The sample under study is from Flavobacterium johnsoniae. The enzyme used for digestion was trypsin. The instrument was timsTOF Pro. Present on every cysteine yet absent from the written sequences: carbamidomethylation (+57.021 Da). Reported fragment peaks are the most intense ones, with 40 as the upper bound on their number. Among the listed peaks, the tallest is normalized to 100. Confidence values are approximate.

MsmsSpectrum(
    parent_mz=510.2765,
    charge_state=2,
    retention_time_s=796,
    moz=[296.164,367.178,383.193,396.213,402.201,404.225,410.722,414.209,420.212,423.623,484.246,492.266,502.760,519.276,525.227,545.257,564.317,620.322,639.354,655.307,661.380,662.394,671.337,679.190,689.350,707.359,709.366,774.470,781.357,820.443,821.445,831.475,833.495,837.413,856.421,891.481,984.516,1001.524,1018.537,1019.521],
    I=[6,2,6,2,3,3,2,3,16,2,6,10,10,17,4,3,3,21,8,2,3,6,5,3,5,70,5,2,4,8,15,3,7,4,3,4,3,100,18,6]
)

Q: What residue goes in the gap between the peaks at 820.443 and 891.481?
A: They sit 71.038 apart, and that matches alanine (A) (residue mass 71.037).

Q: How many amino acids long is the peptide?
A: The peptide has 10 residues.

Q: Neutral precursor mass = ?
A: The neutral mass is 1018.538 Da, from (m/z − 1.00728) × 2.

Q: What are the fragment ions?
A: 420.21 y4, 519.28 y5 +V, 620.32 y6 +T, 707.36 y7 +S, 820.44 y8 +I, 410.72 y8^2, 891.48 y9 +A, 402.20 y4-H2O, 689.35 y7-H2O, 296.16 b3-NH3, 383.19 b4-NH3, 484.25 b5-NH3, 639.35 b7-H2O, 856.42 b9-NH3

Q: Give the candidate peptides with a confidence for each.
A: QAISTVGSEK
Chance of being right: 0.99

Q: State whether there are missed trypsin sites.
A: No missed sites.

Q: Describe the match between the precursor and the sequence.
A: m/z calculated: 510.2720. Resulting error: +8.8 ppm.

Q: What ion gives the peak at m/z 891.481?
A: Ion y9 is the peak at m/z 891.481: the last 9 residues (AISTVGSEK), charge 1+.

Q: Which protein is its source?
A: Anti-sigma-K factor rskA (SAMN05444388_11035, A0A1M6TXM9), residues 116 to 125.